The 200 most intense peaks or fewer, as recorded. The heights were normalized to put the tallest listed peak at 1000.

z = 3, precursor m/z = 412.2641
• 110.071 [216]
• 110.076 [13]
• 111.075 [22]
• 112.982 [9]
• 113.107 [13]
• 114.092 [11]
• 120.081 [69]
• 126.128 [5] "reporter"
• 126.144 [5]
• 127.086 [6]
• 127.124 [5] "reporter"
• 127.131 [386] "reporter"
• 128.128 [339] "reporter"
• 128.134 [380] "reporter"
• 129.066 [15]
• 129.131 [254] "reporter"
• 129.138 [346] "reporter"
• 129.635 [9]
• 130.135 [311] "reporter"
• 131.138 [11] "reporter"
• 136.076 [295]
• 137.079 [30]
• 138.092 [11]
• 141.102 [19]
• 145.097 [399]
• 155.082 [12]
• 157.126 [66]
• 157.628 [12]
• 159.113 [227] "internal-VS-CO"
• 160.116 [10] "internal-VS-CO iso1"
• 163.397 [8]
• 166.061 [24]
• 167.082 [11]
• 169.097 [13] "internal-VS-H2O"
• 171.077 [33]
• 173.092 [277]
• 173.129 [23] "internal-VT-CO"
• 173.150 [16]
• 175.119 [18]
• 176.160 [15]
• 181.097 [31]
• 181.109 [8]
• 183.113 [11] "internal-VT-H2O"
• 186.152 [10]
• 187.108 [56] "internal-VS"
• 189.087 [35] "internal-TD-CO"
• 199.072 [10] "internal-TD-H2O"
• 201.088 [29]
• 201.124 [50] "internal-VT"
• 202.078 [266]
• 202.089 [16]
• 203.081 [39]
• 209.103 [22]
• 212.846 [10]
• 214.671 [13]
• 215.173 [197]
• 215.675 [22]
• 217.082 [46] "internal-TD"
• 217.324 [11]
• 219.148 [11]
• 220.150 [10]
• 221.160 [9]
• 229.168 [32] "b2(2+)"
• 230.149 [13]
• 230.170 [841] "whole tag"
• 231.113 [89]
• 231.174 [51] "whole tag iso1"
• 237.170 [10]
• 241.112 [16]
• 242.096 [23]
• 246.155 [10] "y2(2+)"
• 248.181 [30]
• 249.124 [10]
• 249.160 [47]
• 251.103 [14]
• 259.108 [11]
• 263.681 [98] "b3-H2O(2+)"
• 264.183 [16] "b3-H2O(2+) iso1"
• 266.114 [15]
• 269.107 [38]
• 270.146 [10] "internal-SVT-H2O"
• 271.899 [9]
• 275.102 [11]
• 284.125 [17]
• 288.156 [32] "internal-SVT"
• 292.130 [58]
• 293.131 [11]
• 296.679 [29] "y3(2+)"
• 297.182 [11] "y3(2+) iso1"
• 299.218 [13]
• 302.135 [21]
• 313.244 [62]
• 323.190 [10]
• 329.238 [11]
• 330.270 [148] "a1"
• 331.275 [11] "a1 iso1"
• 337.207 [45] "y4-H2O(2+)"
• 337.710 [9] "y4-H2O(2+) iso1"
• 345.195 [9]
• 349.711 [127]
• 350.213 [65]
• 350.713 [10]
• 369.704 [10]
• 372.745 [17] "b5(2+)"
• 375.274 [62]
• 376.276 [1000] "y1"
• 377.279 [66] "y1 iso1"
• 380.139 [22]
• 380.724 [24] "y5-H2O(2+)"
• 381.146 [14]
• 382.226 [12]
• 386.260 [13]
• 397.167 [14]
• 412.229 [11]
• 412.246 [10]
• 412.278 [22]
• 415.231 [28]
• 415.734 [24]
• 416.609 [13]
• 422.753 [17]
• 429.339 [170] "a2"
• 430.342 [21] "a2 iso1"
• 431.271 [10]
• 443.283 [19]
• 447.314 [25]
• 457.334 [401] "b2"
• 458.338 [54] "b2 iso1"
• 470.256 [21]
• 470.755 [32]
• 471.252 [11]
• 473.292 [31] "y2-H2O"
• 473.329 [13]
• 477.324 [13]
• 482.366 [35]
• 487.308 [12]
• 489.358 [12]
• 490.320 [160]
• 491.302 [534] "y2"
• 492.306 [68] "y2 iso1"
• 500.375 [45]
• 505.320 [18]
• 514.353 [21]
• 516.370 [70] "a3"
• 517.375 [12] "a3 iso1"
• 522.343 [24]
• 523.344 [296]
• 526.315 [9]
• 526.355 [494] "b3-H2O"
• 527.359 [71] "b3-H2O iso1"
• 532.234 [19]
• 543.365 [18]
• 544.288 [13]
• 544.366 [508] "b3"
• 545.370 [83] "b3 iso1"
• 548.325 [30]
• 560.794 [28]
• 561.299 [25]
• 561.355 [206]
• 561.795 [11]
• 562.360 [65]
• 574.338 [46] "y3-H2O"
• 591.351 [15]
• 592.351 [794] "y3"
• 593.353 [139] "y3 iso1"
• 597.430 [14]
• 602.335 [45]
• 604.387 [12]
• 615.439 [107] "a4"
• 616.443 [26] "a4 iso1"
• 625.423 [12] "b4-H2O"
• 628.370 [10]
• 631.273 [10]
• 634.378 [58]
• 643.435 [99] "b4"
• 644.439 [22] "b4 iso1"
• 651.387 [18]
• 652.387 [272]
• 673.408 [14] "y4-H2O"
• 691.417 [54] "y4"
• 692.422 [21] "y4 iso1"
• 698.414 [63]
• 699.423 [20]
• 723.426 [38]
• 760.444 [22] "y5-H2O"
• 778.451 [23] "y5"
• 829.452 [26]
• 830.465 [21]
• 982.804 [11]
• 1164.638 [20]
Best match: K(tmt)VSVTDK(tmt) 75%
Neutral mass: 1233.770 Da

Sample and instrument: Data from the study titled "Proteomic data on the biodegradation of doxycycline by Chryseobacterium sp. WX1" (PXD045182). The sample derives from Chryseobacterium sp. P567. Recorded for this sample: strain: WX1; material: cells; time: 24 h; medium: doxycycline degradation medium. Proteins were digested with trypsin. Fragmentation: HCD; instrument: Orbitrap Exploris 480.